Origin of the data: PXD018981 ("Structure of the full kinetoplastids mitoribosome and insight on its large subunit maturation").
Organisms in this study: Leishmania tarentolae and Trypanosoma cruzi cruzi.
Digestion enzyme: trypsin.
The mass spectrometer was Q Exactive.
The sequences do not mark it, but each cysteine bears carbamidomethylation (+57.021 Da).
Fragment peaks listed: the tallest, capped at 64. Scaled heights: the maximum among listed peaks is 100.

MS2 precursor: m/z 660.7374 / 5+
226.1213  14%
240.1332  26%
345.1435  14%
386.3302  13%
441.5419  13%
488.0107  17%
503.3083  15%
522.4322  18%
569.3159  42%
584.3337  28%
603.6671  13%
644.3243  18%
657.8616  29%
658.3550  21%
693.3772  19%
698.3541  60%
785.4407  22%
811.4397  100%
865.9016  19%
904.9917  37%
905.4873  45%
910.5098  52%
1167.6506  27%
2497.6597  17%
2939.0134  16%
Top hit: NETLEKGEGIDWGTAEALAFGSLVLEGTHVR
Posterior probability: 90%
Modifications: none
Mass error: +1.1 ppm
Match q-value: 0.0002
Order not shown by the fragments: N1-T3, L4-E16, A17-L18, G21-L23, G27-R31
Annotation: 569.3159 y5, 698.3541 y6, 811.4397 y7, 910.5098 y8, 1167.6506 y11, 584.3337 y11++, 657.8616 y12++, 693.3772 y13++, 785.4407 y15++, 345.1435 b3, 865.9016 b16++